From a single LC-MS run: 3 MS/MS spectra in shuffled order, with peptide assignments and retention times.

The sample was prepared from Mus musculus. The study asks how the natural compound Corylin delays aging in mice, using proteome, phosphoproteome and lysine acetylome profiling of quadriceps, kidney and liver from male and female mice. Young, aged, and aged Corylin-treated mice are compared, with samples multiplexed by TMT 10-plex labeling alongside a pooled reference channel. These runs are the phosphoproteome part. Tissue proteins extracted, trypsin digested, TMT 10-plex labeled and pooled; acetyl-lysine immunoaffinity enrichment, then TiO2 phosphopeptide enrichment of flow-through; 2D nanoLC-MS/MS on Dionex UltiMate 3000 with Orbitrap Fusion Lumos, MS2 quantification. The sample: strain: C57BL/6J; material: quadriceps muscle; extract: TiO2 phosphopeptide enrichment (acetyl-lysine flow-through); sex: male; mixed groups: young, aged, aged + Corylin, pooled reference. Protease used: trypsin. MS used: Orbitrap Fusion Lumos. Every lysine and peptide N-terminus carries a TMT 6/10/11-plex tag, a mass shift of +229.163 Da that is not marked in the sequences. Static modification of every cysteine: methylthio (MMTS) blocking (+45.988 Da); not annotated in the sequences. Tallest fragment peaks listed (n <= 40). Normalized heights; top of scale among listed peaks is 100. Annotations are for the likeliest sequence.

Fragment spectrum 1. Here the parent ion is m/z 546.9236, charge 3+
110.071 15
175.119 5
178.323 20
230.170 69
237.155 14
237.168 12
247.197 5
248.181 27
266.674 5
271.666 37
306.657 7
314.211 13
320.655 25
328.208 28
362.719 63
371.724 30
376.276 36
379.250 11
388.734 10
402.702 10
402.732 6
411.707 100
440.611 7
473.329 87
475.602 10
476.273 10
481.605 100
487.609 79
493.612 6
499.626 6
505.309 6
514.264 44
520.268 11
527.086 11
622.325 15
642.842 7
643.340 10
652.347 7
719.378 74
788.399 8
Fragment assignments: 376.28 [y1 +K], 473.33 [y2 +P], 237.17 [y2 2+], 622.33 [y3 +C], 719.38 [y4 +P], 237.16 [b2 2+ +SR], 320.66 [b3 2+ +S(+79.97)], 788.40 [y5-H3PO4], 271.67 [b3-H3PO4 2+], 328.21 [b4-H3PO4 2+], 411.71 [b5-H3PO4 2+], 514.26 [precursor-H3PO4 3+], 230.17 [cleaved tag]
Sequence: SRS(+79.97)IS(+79.97)PCPK (confidence 90%); else S(+79.97)RSIS(+79.97)PCPK (confidence 5%)
tR = 39.1 min

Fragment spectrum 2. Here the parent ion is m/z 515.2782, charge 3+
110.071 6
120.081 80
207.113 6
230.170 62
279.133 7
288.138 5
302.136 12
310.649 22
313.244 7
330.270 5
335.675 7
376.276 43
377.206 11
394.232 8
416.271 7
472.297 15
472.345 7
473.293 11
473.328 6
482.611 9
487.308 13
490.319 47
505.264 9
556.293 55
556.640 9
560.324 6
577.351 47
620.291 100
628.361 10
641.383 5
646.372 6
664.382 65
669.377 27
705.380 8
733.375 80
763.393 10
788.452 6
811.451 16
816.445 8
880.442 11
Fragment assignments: 376.28 [y1 +K], 490.32 [y2 +N], 577.35 [y3 +S], 664.38 [y4 +S], 811.45 [y5 +F], 377.21 [b1 +M(+15.99)], 505.26 [b2 +Q], 620.29 [b3 +D], 733.38 [b4 +L], 880.44 [b5 +F], 473.29 [y2-NH3], 560.32 [y3-NH3], 646.37 [y4-H2O], 556.29 [b3-CH4SO], 669.38 [b4-CH4SO], 816.45 [b5-CH4SO], 705.38 [a4], 120.08 [immonium F], 230.17 [cleaved tag]
Sequence: M(+15.99)QDLFSSNK (confidence 99%)
tR = 43.7 min

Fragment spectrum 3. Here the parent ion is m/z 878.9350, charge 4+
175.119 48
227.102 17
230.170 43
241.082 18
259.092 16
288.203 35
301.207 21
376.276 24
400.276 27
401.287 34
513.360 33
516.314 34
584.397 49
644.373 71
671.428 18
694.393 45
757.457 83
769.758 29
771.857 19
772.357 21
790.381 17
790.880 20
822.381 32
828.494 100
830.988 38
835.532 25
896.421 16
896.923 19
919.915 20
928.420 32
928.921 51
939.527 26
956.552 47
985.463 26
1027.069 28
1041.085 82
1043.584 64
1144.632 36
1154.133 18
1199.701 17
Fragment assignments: 175.12 [y1 +R], 288.20 [y2 +I], 401.29 [y3 +I], 516.31 [y4 +D], 644.37 [y5 +Q], 757.46 [y6 +I], 828.49 [y7 +A], 956.55 [y8 +Q], 1043.58 [y9 +S], 1144.63 [y10 +T], 301.21 [b1 +A], 400.28 [b2 +V], 513.36 [b3 +L], 584.40 [b4 +A], 671.43 [b5 +S], 928.42 [b15 2+], 939.53 [y8-NH3], 919.92 [b15-NH3 2+], 230.17 [cleaved tag], 928.92 [b15 2+ iso1]
Sequence: AVLASMDNENMHTPDIGGQGTTSQAIQDIIR (confidence 99%)
tR = 63.0 min